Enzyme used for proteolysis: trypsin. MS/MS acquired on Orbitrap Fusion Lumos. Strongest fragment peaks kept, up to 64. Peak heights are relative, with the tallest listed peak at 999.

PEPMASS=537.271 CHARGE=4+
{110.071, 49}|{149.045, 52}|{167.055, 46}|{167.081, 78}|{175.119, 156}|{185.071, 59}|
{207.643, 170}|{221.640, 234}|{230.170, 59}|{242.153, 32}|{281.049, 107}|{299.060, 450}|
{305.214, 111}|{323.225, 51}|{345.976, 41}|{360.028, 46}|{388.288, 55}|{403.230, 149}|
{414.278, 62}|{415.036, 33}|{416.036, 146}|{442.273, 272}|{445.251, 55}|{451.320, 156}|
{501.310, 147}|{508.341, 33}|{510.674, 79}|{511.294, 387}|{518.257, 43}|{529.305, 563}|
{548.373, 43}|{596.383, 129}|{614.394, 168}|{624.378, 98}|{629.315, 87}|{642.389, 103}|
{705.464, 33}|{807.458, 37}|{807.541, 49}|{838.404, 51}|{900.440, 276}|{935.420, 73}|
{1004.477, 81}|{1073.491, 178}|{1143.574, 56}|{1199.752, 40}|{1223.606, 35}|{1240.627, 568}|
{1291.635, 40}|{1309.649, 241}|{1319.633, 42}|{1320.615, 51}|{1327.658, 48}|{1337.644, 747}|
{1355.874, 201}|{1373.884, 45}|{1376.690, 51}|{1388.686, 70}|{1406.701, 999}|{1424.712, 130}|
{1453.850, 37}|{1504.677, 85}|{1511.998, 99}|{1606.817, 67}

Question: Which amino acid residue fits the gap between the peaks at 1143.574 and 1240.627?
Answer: Here the gap is 97.053, a match for proline (P) with its residue mass of 97.053.

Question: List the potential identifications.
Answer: (tmtpro)-HSLPS(ph)PSRPGVEDVER
Assignment confidence: firm

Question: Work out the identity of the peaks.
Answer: [(110.071, "immonium H"), (175.119, "y1"), (221.640, "b1^2"), (305.214, "cleaved tag"), (403.230, "y3"), (414.278, "a1"), (442.273, "b1"), (501.310, "a2"), (511.294, "b2-18"), (518.257, "y4"), (529.305, "b2"), (614.394, "a3"), (624.378, "b3-18"), (642.389, "b3"), (900.440, "y8"), (1143.574, "y10"), (1223.606, "y11-17"), (1240.627, "y11"), (1309.649, "y12-98"), (1406.701, "y13-98"), (1504.677, "y13"), (1606.817, "y15-98")]

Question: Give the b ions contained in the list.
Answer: b1, b2 and b3.

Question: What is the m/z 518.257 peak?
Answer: Identity of m/z 518.257: y4 - the last 4 residues (DVER), charge 1+.

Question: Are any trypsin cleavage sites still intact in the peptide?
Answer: It has none.

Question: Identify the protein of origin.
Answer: Centromere protein T (Cenpt, Q3TJM4), residues 275 to 290.